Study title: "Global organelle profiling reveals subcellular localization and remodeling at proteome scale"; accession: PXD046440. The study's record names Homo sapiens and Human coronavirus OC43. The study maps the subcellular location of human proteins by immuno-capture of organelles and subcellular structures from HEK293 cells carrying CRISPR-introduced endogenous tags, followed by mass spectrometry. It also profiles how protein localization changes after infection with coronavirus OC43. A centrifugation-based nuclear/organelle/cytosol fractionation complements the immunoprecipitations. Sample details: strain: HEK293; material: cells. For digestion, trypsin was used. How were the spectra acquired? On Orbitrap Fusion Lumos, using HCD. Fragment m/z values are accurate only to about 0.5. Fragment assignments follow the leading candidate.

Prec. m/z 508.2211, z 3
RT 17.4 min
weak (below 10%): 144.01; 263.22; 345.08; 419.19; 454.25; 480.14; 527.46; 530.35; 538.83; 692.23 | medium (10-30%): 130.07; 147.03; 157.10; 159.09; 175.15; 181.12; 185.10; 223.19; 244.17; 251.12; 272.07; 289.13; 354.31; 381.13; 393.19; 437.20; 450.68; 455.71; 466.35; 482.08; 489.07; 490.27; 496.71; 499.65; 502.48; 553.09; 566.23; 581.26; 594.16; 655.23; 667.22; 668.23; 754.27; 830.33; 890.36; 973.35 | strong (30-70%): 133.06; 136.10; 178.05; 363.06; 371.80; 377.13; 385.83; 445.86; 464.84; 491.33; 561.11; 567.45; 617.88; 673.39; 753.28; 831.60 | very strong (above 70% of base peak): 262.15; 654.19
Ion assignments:
m/z 175.15: y(1) +R
m/z 262.15: y(2) +S
m/z 377.13: y(3) +D
m/z 491.33: y(4) +N
m/z 654.19: y(5) +Y
m/z 753.28: y(6) +V
m/z 890.36: y(7) +H
m/z 445.86: y(7)²⁺
m/z 538.83: y(8)²⁺ +W
m/z 567.45: y(9)²⁺ +G
m/z 617.88: y(10)²⁺ +T
m/z 289.13: b(2) +C[Carbamidomethyl]Q
m/z 385.83: b(6)²⁺
m/z 157.10: y(1)-H2O
m/z 272.07: b(2)-NH3
m/z 133.06: a(1)
m/z 502.48: p-H2O³⁺
m/z 136.10: Imm-Y
m/z 159.09: Imm-W
m/z 655.23: y(5)+i
m/z 754.27: y(6)+i
Assignment: C[Carbamidomethyl]QTGWHVYNDSR (99%)
PTMs: carbamidomethylation on C1; Molecular formula: C64H91N21O21S; Calculated monoisotopic mass: 1521.6419 Da; Matched intensity: 48%; Bonds covered: 10 of 11; Stretches of unproven order: C1-Q2